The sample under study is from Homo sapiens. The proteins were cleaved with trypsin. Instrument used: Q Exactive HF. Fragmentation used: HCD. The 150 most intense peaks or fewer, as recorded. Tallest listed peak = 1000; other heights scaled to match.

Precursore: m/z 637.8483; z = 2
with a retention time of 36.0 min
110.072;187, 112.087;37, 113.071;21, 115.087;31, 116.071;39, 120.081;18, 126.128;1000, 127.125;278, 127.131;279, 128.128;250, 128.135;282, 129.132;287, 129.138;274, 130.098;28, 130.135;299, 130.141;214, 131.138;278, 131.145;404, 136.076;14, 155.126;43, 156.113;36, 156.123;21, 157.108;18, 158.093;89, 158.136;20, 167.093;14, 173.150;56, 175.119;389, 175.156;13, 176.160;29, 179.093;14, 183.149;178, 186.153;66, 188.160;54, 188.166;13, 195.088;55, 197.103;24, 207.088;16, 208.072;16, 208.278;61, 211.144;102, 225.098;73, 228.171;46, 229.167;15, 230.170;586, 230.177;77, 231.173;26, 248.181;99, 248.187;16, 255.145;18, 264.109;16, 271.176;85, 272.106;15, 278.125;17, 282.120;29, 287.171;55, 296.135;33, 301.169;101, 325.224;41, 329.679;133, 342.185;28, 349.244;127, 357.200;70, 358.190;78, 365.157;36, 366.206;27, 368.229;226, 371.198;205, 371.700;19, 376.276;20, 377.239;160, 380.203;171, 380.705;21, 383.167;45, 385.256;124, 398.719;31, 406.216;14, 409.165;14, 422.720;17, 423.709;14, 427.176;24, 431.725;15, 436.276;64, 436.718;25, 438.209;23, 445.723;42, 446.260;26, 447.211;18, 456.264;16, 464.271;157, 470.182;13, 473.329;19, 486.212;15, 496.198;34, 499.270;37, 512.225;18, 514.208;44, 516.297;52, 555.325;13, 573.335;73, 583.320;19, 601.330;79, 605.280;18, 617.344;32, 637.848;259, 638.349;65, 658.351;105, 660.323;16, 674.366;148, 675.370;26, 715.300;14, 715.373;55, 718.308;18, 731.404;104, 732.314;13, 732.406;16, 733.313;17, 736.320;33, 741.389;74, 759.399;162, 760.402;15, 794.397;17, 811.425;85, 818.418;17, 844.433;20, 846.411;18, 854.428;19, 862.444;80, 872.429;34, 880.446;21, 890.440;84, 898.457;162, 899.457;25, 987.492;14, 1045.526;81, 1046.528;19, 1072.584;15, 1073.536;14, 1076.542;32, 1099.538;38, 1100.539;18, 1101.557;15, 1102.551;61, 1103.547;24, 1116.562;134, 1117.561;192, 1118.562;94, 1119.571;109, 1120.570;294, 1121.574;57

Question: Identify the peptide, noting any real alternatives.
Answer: [+229.1629]-FSHGTMPLR
Confidence: 99%
Runners-up: n/a

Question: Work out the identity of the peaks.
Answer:
ion	m/z
immonium H	110.072
immonium R-NH3	112.087
immonium F	120.081
tag reporter	126.128
tag reporter	127.125
tag reporter	127.131
tag reporter	128.128
tag reporter	128.135
tag reporter	129.132
tag reporter	129.138
tag reporter	130.135
tag reporter	130.141
tag reporter	131.138
tag reporter	131.145
y1-H2O	157.108
y1-NH3	158.093
internal HG-CO	167.093
y1	175.119
internal PL-CO	183.149
internal HG	195.088
internal SH-CO	197.103
internal SH-H2O	207.088
internal PL	211.144
internal SH	225.098
intact tag	230.170
intact tag isotope	231.173
internal SHG-H2O	264.109
y2-NH3	271.176
internal HGT-H2O	278.125
internal SHG	282.120
internal HGT	296.135
b4^2	329.679
internal MPL	342.185
a1	349.244
y3-NH3	368.229
b5-H2O^2	371.198
b5-H2O^2 isotope	371.700
b1	377.239
b5^2	380.203
b5^2 isotope	380.705
internal SHGT	383.167
y3	385.256
y7^2	406.216
internal HGTM	427.176
a2	436.276
b6-H2O^2	436.718
b6^2	445.723
b2-H2O	446.260
b2	464.271
y4-NH3	499.270
y4	516.297
a3	573.335
b3-H2O	583.320
b3	601.330
y5	617.344
parent^2	637.848
parent^2 isotope	638.349
b4	658.351
y6	674.366
y6 isotope	675.370
a5	731.404
a5 isotope	732.406
b5-H2O	741.389
b5	759.399
b5 isotope	760.402
y7-NH3	794.397
y7	811.425
a6	862.444
b6-H2O	872.429
y8-H2O	880.446
b6	890.440
y8	898.457
y8 isotope	899.457
b7	987.492